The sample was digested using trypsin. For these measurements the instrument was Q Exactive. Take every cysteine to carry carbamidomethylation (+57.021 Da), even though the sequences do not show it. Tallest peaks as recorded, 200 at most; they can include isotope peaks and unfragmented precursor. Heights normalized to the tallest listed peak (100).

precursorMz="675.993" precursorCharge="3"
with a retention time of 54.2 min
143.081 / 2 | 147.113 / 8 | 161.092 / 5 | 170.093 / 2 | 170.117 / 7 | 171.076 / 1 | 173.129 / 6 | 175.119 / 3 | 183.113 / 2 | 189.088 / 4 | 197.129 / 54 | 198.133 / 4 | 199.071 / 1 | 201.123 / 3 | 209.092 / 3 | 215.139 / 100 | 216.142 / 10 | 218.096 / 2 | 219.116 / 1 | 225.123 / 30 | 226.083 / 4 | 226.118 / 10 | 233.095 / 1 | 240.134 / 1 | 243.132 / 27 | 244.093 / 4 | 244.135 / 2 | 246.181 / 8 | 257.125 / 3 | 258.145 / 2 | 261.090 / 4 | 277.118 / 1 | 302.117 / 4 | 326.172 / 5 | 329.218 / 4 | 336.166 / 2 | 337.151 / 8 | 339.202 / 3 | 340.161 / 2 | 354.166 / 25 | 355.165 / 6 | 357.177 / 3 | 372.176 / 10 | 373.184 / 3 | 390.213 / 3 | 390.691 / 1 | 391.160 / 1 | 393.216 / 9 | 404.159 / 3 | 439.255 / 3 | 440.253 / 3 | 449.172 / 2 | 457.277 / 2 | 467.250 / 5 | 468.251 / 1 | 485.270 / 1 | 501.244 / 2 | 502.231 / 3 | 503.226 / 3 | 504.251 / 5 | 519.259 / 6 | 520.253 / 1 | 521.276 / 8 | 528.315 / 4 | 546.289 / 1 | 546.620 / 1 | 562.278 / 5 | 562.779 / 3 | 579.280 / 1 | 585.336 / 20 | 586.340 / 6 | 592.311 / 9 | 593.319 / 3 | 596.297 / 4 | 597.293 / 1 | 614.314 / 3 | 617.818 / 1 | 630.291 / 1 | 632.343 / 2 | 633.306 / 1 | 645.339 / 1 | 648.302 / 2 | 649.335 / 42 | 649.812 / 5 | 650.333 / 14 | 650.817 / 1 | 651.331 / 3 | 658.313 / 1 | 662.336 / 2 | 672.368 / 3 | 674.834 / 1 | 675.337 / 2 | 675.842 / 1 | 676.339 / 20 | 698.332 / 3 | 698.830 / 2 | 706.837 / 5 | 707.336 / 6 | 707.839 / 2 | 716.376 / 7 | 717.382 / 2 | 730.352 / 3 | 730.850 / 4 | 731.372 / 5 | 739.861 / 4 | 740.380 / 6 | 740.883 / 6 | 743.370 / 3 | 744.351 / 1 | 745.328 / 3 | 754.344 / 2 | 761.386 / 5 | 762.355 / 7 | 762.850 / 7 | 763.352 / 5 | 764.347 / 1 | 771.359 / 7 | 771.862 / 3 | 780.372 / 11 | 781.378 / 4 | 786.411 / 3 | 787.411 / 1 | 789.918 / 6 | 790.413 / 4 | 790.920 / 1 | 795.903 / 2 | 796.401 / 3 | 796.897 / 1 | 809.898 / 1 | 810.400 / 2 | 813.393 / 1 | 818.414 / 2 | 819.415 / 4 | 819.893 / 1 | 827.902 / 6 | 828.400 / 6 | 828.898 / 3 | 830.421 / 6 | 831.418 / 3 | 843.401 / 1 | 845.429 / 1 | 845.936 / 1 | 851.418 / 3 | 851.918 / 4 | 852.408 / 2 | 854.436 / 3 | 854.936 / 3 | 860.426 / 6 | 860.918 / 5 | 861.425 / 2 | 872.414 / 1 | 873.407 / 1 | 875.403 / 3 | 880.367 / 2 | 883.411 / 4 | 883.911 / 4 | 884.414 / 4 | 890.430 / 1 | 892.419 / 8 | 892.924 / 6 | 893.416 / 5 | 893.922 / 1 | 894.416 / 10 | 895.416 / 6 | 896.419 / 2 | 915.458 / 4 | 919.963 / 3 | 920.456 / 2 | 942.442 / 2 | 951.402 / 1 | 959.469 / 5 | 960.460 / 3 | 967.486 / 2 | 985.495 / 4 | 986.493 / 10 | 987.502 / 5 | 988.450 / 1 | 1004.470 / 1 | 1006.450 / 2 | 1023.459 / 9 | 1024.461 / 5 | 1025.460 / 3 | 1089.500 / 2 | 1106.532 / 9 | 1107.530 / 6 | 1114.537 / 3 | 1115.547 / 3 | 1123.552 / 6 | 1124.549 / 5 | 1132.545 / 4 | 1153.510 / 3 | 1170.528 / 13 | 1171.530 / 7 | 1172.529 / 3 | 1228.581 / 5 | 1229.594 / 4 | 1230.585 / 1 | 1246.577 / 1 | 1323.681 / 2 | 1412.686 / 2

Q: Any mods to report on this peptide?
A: Yes. Modification entry: oxidation on M15.

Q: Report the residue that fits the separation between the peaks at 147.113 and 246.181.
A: The gap equals 99.068 and corresponds to valine (V), which has a residue mass of 99.068.

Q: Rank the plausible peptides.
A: EIELENKFENMGAQM[+15.9949]VK
Match probability: 99%

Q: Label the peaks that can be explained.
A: a2+ 215.139 | y6+ 649.335 | b2-H2O+ 225.123 | b2+ 243.132 | b3-H2O+ 354.166 | y6-CH4SO+ 585.336 | y6+ 13C 650.333 | y10+ 1170.528 | y7+ 780.372 | y8+ 894.416 | b3+ 372.176 | a2+ 13C 216.142 | b8-NH3+ 986.493 | y10-CH4SO+ 1106.532 | y9+ 1023.459 | y5+ 592.311 | y3+ 393.216 | y4+ 521.276 | y15++ 892.419 | y2+ 246.181 | y1+ 147.113 | y13-NH3++ 762.850 | y10+ 13C 1171.530 | y13-H2O++ 762.355 | y13++ 771.359 | y7-CH4SO+ 716.376 | y8-CH4SO+ 830.421 | y15++ 13C 892.924 | y14++ 13C 828.400 | y6-CH4SO+ 13C 586.340 | y12++ 13C 707.336 | y8+ 13C 895.416 | ENKF internal 519.259 | y15-CH4SO++ 860.426 | y14++ 827.902 | y10-CH4SO+ 13C 1107.530 | b4-H2O+ 467.250 | y4-NH3+ 504.251 | b8-NH3+ 13C 987.502 | y13-NH3++ 13C 763.352 | y9+ 13C 1024.461 | y11++ 649.812 | y12++ 706.837 | b10-H2O+ 1228.581 | EN internal 244.093 | y7+ 13C 781.378 | y15-H2O++ 13C 883.911 | y15-H2O++ 13C2 884.414 | y3-CH4SO+ 329.218 | b10-H2O+ 13C 1229.594 | b5-H2O+ 596.297 | y15-H2O++ 883.411 | EN-H2O internal 226.083 | y5-CH4SO+ 528.315 | b8-H2O+ 985.495 | b9+ 1132.545 | y13++ 13C 771.862 | y6+ 13C2 651.331 | GAQ internal 257.125 | b9-H2O+ 1114.537 | GAQM[+15.9949] internal 404.159 | y14++ 13C2 828.898 | y14-CH4SO++ 13C 796.401 | y8-CH4SO+ 13C 831.418 | y9+ 13C2 1025.460 | y10+ 13C2 1172.529 | NKF internal 390.213 | y12-NH3++ 698.332 | y10-NH3+ 1153.510 | b9-H2O+ 13C 1115.547 | y5+ 13C 593.319 | LEN internal 357.177 | y9-H2O++ 503.226 | y12-NH3++ 13C 698.830 | y4-CH4SO+ 457.277 | y14-CH4SO++ 795.903 | b2+ 13C 244.135 | y12++ 13C2 707.839 | y7-CH4SO+ 13C 717.382 | y8+ 13C2 896.419 | b4-H2O+ 13C 468.251 | y11-CH4SO++ 617.818 | b13-H2O++ 744.351 | y12-CH4SO++ 674.834 | FEN internal 391.160 | y7++ 390.691 | FE internal 277.118 | LENK internal 485.270 | y14-CH4SO++ 13C2 796.897

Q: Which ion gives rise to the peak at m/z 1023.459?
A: m/z 1023.459 is assigned as y9+, that is, the last 9 residues (ENMGAQMVK), charge 1+.

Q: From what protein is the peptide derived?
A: Chaperonin GroEL 2 (groEL2, Q1D2S1), residues 58 to 74.

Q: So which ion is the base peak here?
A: m/z 215.139: a2+, the first 2 residues (EI), charge 1+, minus CO.

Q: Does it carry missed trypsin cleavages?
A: Missed cleavage count: 1; located after K7.